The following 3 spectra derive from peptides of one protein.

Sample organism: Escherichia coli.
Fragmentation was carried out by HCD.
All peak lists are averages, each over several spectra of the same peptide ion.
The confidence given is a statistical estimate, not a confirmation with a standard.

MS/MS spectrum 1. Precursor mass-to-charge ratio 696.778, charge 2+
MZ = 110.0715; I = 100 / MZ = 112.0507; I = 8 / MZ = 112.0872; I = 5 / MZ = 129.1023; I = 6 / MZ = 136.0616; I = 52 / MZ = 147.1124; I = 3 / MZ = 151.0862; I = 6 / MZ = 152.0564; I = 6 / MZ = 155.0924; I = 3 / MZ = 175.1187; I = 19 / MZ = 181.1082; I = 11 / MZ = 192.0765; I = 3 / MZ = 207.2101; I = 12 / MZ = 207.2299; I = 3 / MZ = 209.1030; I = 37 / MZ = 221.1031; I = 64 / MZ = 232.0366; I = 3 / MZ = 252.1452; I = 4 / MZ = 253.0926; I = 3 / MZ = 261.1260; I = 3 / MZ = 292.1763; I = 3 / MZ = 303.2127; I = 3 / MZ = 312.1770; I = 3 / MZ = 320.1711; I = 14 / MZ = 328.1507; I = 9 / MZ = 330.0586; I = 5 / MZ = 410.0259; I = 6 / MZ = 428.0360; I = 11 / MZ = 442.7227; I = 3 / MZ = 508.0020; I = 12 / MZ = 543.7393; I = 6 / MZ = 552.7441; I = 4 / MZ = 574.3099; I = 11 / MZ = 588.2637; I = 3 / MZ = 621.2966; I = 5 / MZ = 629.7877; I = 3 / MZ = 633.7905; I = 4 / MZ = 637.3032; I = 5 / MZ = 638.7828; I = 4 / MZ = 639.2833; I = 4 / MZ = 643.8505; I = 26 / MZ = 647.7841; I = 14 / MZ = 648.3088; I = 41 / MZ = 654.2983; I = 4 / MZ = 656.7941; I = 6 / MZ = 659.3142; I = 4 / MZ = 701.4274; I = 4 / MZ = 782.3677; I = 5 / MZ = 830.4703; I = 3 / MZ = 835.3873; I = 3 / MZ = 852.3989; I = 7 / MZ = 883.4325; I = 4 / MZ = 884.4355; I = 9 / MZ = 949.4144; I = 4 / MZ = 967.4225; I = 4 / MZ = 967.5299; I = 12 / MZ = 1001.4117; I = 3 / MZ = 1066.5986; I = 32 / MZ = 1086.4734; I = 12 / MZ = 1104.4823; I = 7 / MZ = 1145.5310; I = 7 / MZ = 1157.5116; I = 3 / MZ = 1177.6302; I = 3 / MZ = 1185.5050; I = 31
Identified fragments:
mz,ion
175.12,y1
312.18,y2
574.31,y4
852.40,y6
967.42,y7
209.10,b2
949.41,y7-H2O
181.11,a2
647.78,prec-H3PO4²⁺
110.07,H immonium
112.09,R-NH3 immonium
Assignment: HAH[+79.9663]DYDYVHR (confident)

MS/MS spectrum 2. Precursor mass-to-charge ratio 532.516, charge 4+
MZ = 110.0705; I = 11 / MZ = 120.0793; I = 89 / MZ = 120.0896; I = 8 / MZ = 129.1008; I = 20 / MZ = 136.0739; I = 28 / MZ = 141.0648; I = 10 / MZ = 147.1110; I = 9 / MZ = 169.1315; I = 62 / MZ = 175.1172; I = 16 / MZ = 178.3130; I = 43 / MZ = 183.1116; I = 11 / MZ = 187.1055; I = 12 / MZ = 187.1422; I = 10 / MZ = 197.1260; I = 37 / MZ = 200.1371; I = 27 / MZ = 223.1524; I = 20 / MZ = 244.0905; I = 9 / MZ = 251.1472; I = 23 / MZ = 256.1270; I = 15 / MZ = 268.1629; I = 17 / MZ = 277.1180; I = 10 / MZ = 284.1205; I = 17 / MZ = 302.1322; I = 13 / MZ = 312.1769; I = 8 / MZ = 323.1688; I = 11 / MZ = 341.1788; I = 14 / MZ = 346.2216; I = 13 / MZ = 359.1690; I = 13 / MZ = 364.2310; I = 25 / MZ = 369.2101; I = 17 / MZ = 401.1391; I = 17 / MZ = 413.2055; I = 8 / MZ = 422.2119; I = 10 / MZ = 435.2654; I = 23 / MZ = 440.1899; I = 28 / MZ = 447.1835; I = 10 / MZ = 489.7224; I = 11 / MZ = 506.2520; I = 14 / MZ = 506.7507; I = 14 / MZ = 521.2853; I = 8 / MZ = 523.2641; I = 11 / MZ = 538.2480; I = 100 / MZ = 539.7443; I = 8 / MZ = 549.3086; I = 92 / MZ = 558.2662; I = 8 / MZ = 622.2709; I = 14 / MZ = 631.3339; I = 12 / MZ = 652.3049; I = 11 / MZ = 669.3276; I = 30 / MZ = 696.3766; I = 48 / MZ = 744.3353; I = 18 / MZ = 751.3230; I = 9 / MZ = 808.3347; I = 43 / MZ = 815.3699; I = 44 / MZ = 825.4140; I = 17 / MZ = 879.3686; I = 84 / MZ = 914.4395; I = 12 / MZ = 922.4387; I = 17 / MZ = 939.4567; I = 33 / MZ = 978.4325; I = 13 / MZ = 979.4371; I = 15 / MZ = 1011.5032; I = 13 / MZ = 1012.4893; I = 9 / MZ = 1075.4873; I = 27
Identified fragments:
mz,ion
175.12,y1
312.18,y2
622.27,y4
751.32,y5
808.33,y6
879.37,y7
440.19,y7²⁺
978.43,y8
489.72,y8²⁺
1075.49,y9
538.25,y9²⁺
359.17,y9³⁺
251.15,b2
364.23,b3
435.27,b4
549.31,b5
696.38,b6
825.41,b7
413.21,b7²⁺
939.46,b8
558.27,y4-CH4SO
744.34,y6-CH4SO
815.37,y7-CH4SO
914.44,y8-CH4SO
1011.50,y9-CH4SO
506.25,y9-CH4SO²⁺
346.22,b3-H2O
922.44,b8-NH3
223.15,a2
169.13,int(PV-CO)
197.13,int(PV)
244.09,int(EN)
268.16,int(PVA)
277.12,int(FE)
110.07,H immonium
120.08,F immonium
136.07,Y immonium
506.75,y9-CH4SO²⁺ isotope
979.44,y8 isotope
Assignment: HILANFENLPVAGEYM[+15.9949]HR (confident)

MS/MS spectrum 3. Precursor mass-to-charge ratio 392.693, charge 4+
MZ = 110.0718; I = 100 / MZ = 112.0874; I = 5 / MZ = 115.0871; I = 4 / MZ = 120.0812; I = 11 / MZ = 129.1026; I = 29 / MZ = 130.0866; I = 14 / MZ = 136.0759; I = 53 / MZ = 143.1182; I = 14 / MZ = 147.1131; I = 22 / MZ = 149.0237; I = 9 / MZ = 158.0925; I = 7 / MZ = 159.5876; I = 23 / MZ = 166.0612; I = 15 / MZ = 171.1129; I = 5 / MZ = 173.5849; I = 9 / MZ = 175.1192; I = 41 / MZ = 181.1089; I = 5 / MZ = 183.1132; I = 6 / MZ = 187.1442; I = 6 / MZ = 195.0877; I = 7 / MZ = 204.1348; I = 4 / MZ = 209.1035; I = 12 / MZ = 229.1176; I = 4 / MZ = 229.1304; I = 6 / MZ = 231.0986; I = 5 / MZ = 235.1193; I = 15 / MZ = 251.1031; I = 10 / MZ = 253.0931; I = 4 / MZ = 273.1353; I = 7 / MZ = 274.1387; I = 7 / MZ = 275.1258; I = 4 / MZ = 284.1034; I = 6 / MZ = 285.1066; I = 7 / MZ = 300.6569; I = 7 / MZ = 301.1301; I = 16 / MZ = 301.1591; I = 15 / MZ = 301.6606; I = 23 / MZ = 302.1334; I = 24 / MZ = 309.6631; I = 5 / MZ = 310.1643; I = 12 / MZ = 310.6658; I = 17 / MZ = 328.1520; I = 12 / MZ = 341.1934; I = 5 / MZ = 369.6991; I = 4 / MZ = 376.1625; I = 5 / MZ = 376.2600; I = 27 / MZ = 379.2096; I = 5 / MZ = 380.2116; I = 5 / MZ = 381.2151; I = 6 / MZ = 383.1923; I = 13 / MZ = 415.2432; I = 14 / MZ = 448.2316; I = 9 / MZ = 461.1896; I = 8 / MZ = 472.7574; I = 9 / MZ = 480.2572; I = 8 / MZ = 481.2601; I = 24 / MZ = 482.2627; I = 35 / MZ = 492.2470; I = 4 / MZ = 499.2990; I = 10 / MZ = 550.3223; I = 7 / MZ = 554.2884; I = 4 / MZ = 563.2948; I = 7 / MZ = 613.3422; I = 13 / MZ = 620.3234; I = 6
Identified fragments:
mz,ion
175.12,y1
415.24,y6²⁺
472.76,y7²⁺
554.29,y8²⁺
209.10,b2
173.58,b3²⁺
461.19,b4
231.10,b4²⁺
158.09,y1-NH3
550.32,y4-NH3
328.15,b3-H2O
181.11,a2
110.07,H immonium
112.09,R-NH3 immonium
136.08,Y immonium
Assignment: HAHDYDYVHRVR (confident)

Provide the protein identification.
Quinone-dependent D-lactate dehydrogenase (dld, P06149).

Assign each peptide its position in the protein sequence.
HAHDYDYVHR (222-231), HAHDYDYVHRVR (222-233), HILANFENLPVAGEYMHR (295-312).

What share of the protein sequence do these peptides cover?
That is 30 of 571 residues, so 5%.